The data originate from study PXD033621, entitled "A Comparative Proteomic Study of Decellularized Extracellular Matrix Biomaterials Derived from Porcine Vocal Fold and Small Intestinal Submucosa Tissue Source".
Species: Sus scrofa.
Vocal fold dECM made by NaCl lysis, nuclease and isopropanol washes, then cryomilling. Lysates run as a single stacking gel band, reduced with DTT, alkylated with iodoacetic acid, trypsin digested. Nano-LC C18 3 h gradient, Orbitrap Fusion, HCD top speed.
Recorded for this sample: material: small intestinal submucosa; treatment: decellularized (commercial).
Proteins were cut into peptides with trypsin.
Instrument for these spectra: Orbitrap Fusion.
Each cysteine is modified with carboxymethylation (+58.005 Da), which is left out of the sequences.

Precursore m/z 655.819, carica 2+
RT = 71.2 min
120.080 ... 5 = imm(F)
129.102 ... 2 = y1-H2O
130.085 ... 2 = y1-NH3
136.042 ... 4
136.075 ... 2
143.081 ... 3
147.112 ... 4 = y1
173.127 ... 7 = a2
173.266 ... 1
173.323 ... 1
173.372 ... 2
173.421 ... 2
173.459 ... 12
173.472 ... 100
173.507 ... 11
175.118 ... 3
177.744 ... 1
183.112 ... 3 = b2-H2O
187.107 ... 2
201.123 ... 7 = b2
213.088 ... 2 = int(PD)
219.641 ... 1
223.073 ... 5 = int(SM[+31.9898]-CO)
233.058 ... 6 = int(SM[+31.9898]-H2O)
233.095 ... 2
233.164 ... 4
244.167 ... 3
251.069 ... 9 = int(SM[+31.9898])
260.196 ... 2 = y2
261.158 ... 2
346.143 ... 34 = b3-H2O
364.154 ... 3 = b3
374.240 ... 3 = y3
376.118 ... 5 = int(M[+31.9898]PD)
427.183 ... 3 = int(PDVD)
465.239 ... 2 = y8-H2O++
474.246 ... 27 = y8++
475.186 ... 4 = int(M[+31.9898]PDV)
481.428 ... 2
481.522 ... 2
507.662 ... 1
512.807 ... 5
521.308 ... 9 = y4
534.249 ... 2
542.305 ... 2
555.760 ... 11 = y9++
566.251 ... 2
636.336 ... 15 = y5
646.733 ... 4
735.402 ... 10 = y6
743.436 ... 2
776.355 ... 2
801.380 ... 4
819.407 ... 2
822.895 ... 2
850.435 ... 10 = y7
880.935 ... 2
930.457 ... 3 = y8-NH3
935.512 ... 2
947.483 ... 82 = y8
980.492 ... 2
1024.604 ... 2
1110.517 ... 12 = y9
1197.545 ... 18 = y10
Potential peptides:
1) ISM[+31.9898]PDVDFNLK | 0.90
Modified residues: dioxidation on M3
Chemical formula: C57H91N13O20S
Explained intensity: 61%
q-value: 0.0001